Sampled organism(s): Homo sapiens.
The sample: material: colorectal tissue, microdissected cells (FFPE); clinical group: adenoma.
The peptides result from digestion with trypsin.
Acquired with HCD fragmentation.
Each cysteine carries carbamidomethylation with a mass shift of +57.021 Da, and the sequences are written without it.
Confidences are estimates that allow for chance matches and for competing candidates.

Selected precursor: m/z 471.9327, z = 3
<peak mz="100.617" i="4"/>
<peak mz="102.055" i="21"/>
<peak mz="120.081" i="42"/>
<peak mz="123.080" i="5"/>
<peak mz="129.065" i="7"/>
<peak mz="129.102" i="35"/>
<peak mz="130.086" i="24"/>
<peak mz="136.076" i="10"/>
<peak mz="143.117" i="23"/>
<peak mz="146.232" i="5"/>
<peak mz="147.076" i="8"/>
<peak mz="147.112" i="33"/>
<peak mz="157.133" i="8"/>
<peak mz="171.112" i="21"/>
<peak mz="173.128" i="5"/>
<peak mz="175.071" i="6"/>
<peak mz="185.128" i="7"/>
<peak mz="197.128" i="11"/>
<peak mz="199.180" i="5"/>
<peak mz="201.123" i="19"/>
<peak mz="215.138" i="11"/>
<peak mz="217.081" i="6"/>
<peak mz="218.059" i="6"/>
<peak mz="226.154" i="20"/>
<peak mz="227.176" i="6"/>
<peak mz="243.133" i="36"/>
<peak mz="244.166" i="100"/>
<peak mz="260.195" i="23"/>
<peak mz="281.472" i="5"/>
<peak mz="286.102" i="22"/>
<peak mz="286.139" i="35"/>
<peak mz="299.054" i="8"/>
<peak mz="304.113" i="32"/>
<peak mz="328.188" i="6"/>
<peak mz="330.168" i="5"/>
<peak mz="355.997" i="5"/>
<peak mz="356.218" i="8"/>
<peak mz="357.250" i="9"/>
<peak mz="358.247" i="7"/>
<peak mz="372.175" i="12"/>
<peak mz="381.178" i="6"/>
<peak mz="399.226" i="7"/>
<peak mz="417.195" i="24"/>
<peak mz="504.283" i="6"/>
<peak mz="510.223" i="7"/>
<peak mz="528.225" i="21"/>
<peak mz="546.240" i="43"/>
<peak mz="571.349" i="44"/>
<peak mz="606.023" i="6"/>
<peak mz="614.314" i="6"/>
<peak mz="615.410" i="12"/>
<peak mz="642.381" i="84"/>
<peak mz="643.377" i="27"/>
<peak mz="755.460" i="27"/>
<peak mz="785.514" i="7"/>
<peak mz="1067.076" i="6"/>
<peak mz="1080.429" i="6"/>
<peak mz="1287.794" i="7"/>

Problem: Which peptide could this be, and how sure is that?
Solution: SSEIEILAVDLPK
How sure: 99%

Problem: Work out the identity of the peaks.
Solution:
102.055  Imm-E
129.102  y1-H2O
130.086  y1-NH3
143.117  internal AV-CO
147.076  a2
147.112  y1
157.133  internal LA-CO
171.112  internal AV
175.071  b2
185.128  internal LA
199.180  internal IL-CO
215.138  internal EI-CO
217.081  internal SE
226.154  y2-H2O
227.176  internal IL
243.133  internal EI
244.166  y2
286.102  b3-H2O
286.139  internal AVD
304.113  b3
328.188  internal VDL
330.168  internal SEI
356.218  internal IEI
357.250  y3
372.175  internal EIE
399.226  internal LAVD
417.195  b4
528.225  b5-H2O
546.240  b5
571.349  y5
642.381  y6
755.460  y7

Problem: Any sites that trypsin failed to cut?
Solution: No missed sites.

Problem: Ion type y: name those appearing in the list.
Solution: y1, y2, y3, y5, y6 and y7.

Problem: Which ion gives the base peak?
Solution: The ion y2 accounts for m/z 244.166: the last 2 residues (PK), charge 1+.

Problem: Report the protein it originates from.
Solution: eIF-2-alpha kinase GCN2 (EIF2AK4, Q9P2K8), residues 1569 to 1581.